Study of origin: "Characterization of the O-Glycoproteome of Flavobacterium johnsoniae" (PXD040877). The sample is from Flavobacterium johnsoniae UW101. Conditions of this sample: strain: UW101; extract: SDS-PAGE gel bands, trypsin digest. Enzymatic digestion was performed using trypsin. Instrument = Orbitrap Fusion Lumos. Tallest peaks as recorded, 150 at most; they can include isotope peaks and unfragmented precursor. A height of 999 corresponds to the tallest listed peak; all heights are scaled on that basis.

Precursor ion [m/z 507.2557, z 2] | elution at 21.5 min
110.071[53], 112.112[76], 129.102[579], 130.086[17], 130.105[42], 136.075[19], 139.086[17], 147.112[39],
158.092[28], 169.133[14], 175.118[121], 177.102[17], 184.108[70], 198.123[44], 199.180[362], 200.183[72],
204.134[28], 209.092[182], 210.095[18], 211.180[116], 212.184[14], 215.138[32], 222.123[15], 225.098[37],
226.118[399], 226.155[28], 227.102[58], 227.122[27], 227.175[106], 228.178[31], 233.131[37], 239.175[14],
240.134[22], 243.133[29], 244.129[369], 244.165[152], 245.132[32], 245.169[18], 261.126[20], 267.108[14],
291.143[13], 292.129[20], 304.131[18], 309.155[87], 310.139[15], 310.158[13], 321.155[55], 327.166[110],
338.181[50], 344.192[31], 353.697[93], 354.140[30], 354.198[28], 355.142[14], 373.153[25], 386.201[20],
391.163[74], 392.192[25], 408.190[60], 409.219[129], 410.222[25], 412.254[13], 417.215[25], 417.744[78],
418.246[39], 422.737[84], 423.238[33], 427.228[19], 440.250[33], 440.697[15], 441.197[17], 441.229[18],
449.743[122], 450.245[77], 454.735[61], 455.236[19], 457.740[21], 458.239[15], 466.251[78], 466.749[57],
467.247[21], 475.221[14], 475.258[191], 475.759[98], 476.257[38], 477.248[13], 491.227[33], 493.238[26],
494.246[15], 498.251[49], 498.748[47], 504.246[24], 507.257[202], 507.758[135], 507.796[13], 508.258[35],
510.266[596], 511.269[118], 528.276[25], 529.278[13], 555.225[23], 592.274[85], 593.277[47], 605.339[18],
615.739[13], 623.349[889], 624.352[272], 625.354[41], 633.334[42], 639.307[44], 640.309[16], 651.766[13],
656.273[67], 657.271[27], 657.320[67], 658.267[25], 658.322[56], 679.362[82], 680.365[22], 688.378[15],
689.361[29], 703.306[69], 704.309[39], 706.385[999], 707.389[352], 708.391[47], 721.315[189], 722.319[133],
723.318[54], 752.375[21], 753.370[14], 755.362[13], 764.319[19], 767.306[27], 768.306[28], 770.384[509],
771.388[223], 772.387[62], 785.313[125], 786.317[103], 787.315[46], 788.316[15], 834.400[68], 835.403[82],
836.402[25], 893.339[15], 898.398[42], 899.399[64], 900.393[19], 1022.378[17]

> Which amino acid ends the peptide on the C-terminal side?
Residue: arginine (R).

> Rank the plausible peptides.
- DKM[Oxidation]ITAYR (confidence 0.99)

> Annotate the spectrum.
175.118 y1 | 338.181 y2 | 409.219 y3 | 510.266 y4 | 623.349 y5 | 770.384 y6 | 449.743 y7++ | 244.129 b2 | 391.163 b3 | 504.246 b4 | 158.092 y1-NH3 | 321.155 y2-NH3 | 392.192 y3-NH3 | 493.238 y4-NH3 | 605.339 y5-H2O | 706.385 y6-CH4SO | 752.375 y6-H2O | 417.744 y7-CH4SO++ | 441.229 y7-NH3++ | 226.118 b2-H2O | 227.102 b2-NH3 | 327.166 b3-CH4SO | 373.153 b3-H2O | 440.250 b4-CH4SO | 475.258 precursor-CH4SO++ | 498.251 precursor-H2O++ | 507.257 precursor++ | 136.075 immonium Y | 227.122 b2-H2O iso1 | 245.132 b2 iso1 | 410.222 y3 iso1 | 418.246 y7-CH4SO++ iso1 | 450.245 y7++ iso1 | 475.759 precursor-CH4SO++ iso1 | 476.257 precursor-CH4SO++ iso2 | 494.246 y4-NH3 iso1 | 498.748 precursor-H2O++ iso1 | 507.758 precursor++ iso1 | 508.258 precursor++ iso2 | 511.269 y4 iso1 | 624.352 y5 iso1 | 625.354 y5 iso2 | 707.389 y6-CH4SO iso1 | 708.391 y6-CH4SO iso2 | 771.388 y6 iso1 | 772.387 y6 iso2
Further peaks fit a co-eluting peptide: ILETM[Oxidation]GM[Oxidation]GK, charge 2, m/z 506.24; its peaks: 147.112 y1 | 204.134 y2 | 227.175 b2 | 408.190 y4 | 555.225 y5 | 656.273 y6 | 785.313 y7 | 898.398 y8